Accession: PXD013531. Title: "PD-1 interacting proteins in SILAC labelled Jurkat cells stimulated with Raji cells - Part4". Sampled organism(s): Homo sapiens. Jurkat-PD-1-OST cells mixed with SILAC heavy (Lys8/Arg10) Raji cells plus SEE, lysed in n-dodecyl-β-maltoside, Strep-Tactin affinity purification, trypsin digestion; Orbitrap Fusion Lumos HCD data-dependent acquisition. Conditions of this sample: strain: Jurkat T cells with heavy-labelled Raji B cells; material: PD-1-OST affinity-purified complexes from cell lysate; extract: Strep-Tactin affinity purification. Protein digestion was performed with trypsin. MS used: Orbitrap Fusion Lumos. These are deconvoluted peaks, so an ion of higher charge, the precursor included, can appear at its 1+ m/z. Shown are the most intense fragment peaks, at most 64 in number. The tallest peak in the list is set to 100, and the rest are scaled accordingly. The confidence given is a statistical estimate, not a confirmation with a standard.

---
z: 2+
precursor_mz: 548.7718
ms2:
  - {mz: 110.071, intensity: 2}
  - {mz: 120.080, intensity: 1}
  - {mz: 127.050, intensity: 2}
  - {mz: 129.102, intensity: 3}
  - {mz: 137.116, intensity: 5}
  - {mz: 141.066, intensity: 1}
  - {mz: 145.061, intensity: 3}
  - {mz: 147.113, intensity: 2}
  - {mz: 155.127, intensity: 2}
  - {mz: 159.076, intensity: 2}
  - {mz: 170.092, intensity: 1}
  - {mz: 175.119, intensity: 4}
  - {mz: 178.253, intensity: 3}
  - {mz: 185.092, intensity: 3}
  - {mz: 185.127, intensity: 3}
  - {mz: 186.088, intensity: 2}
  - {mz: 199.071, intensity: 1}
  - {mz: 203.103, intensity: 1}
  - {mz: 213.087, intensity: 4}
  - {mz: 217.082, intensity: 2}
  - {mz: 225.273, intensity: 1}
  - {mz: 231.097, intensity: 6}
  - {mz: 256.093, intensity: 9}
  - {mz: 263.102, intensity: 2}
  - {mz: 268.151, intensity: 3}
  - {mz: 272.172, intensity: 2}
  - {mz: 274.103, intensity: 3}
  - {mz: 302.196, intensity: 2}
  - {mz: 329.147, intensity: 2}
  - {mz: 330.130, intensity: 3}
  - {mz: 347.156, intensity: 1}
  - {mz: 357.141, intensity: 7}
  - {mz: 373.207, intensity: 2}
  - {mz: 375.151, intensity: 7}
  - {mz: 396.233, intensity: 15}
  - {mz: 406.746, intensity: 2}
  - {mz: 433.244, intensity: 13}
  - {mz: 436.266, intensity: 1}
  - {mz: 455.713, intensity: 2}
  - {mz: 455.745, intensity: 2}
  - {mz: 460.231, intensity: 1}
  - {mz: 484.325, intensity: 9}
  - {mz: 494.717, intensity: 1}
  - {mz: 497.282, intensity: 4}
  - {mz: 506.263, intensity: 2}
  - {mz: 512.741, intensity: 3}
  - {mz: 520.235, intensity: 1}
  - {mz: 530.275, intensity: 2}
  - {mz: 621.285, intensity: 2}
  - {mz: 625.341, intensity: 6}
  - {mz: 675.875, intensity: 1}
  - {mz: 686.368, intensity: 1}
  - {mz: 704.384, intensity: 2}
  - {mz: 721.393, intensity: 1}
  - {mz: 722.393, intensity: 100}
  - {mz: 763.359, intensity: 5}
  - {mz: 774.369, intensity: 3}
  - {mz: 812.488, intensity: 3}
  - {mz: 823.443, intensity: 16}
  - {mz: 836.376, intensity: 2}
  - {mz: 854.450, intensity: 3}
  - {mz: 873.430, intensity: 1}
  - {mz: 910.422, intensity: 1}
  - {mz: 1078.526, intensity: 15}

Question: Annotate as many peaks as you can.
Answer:
y1 155.127
y4 396.233
y5 497.282
y7 625.341
y8 722.393
y9 823.443
b2 145.061
b3 274.103
b4 375.151
y1-H2O 137.116
y8-H2O 704.384
b2-H2O 127.050
b3-H2O 256.093
b4-H2O 357.141
a4 347.156
int SE-H2O 199.071
int ET-CO 203.103
int ET-H2O 213.087
int SE 217.082
int ET 231.097

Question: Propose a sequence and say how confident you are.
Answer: GSETPGATPGSK[Label:13C(6)15N(2)]
Confidence in the match: almost certain

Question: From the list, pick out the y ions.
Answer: y1, y4, y5, y7, y8 and y9.

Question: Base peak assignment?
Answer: For m/z 722.393, the assignment is y8: the last 8 residues (PGATPGSK), charge 1+.

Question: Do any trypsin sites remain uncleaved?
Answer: Zero.

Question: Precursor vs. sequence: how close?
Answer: m/z (calc) = 548.7717; error = +0.3 ppm.